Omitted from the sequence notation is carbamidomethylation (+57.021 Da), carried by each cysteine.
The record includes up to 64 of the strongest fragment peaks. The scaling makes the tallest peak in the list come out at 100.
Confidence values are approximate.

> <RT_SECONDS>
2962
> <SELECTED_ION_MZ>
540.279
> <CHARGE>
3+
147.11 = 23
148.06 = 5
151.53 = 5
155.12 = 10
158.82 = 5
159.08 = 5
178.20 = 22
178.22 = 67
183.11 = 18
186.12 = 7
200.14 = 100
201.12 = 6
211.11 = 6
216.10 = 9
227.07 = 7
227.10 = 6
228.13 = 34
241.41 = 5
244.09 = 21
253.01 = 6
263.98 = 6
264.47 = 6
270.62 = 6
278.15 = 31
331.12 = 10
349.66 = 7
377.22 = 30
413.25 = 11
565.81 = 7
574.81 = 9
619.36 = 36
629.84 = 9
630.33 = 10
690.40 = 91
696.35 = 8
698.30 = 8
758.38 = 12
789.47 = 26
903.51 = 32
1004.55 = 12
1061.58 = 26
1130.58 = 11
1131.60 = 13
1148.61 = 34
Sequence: NLDQSGTNVAK[GG]VMK 0.99
Modifications: a diglycine remnant of ubiquitin on K11 | Molecular formula: C66H115N21O24S | Matched intensity: 72% | Cleavages seen: 11 of 13 | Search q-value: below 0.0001 | From protein: Apolipoprotein L2 (APOL2, Q9BQE5) | Organism: Homo sapiens | Order not shown by the fragments: N1-L2, D3-Q4
Peak labels: 147.11 y1; 159.08 internal GT; 200.14 a2; 211.11 b2-17; 216.10 internal QS; 228.13 b2; 244.09 internal DQ; 278.15 y2; 377.22 y3; 413.25 internal VAK[GG]; 565.81 y10-18^2; 574.81 y10^2; 619.36 y4; 629.84 y11-18^2; 630.33 y11-17^2; 690.40 y5; 696.35 y12^2; 698.30 b7-18; 789.47 y6; 903.51 y7; 1004.55 y8; 1061.58 y9; 1131.60 y10-17; 1148.61 y10

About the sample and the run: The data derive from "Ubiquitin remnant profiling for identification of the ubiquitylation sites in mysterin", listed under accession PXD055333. Taxonomy: Homo sapiens. The digesting enzyme was trypsin. The mass spectrometer used was Orbitrap Fusion Lumos, with HCD as the fragmentation method.